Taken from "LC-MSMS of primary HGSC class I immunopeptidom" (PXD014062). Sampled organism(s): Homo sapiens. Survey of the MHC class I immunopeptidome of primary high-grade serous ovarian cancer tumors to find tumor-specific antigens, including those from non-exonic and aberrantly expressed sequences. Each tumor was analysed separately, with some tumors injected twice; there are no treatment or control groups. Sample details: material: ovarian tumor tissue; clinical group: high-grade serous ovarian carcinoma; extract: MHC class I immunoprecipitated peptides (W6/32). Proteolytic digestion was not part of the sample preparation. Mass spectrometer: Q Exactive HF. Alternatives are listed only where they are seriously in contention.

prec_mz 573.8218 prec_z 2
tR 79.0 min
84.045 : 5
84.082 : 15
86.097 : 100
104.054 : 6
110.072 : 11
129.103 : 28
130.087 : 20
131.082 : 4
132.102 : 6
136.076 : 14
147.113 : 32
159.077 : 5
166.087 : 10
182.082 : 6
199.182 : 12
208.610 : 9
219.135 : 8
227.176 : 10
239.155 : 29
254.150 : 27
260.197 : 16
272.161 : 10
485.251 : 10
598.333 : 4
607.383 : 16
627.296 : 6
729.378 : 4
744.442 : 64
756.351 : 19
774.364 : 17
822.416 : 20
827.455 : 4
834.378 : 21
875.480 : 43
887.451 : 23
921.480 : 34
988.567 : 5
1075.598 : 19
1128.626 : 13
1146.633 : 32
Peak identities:
84.082  K-NH3 immonium
86.097  L/I immonium
104.054  M immonium
110.072  H immonium
129.103  y1-H2O
130.087  y1-NH3
131.082  a2
147.113  y1
159.077  b2
199.182  internal IL-CO
227.176  internal IL
254.150  b3-H2O
260.197  y2
272.161  b3
485.251  internal HSFI
607.383  y5
627.296  b6
744.442  y6
756.351  b7-H2O
774.364  b7
875.480  y7
887.451  b8
988.567  y8
1075.598  y9
1146.633  precursor
Likeliest peptide: ASLMHSFILK
Chance of being right: 99%
Mods: none
Molecular formula: C53H87N13O13S
Mass error: +2.0 ppm
Explained intensity: 75%
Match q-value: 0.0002
Protein match: Dynein light chain roadblock-type 1 (DYNLRB1, Q9NP97)
Location: 43-52
Protein's organism: Homo sapiens
Residues whose order the peaks leave open: none